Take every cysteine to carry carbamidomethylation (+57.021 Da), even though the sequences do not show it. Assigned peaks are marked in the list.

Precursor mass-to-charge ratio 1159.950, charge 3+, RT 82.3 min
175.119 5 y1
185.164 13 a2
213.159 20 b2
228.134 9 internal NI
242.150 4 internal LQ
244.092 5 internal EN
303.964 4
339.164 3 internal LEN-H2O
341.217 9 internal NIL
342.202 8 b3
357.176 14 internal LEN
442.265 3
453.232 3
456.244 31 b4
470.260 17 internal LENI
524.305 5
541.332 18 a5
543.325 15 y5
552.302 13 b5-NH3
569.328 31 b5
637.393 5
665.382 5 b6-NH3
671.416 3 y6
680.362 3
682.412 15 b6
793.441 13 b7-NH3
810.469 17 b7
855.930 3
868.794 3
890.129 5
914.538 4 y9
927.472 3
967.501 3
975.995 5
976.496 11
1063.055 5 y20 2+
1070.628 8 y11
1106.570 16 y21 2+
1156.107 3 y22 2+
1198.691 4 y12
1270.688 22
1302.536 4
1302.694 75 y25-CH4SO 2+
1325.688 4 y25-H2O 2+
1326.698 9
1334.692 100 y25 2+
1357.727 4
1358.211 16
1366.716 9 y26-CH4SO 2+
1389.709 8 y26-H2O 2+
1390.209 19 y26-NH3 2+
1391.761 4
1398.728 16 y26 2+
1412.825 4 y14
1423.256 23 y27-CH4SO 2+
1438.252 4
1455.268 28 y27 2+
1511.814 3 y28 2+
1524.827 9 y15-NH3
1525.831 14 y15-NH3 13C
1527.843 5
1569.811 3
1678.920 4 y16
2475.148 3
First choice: VLENILQPM[Oxidation]IVSGM[Oxidation]LEHETIQGVSGVKPTGLR
Estimated probability: 99%
Competing matches: none
Molecular formula: C151H257N41O48S2 | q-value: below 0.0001 | Protein: Unconventional myosin-Va (Myo5a, Q99104) | Residues: 1614-1645 | Species: Mus musculus | Neutral mass: 3476.828 Da | Residues whose order the peaks leave open: V1-L2, P8-I10, G13-E16, H17-E18, T19-I20, G22-V23, S24-V26, P28-L31

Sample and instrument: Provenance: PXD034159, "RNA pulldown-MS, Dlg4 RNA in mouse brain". Sample: Mus musculus. Sample conditions: material: brain lysate; extract: RNA pulldown eluate (biotin elution). Proteolysis was carried out with trypsin. Instrument: Q Exactive HF.